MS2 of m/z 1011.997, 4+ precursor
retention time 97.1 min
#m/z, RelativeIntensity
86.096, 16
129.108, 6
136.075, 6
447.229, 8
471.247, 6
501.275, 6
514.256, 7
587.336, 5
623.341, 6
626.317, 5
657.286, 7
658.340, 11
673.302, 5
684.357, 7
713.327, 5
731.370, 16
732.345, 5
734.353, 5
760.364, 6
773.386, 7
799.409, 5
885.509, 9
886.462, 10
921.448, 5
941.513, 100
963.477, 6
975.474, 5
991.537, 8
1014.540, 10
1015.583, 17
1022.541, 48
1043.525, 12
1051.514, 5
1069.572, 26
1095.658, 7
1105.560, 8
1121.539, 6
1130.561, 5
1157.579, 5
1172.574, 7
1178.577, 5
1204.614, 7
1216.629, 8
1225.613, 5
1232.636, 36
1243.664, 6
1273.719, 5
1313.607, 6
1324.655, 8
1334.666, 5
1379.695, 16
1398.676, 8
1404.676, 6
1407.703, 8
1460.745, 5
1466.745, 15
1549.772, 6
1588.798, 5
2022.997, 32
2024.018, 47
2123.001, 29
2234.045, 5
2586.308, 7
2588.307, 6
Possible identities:
  FAAHSAVVDMQHLNSLSEANPLVM(+15.99)SFYQPLGQVSGQR - fair, 75%
  FAAHSAVVDM(+15.99)QHLNSLSEANPLVMSFYQPLGQVSGQR - speculative, 10%
Localization is not certain.
Source protein: NAD-specific glutamate dehydrogenase (gdhB, A0A5E6U5W4) | Taxon: Pseudomonas fluorescens
Ion assignments (best match): 86.10 is imm(L/I); 136.08 is imm(Y); 447.23 is y4; 684.36 is b7; 731.37 is y7; 941.51 is y9; 963.48 is y26(3+); 1069.57 is y10; 1216.63 is b23(2+); 1232.64 is y11; 1324.66 is b25-H2O(2+); 1379.70 is y12; 1398.68 is b26-NH3(2+); 1407.70 is b13; 1466.75 is y13; 1549.77 is y14-CH4SO; 2023.00 is parent(2+); 2123.00 is b20

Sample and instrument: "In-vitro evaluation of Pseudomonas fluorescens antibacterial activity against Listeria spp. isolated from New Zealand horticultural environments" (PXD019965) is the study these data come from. Taxonomy: Pseudomonas fluorescens. The sample: material: cells; medium: BHI broth; time: 24 h growth; extract: whole-cell lysate, tryptic digest. Proteins were digested with trypsin. Instrument used: TripleTOF 6600.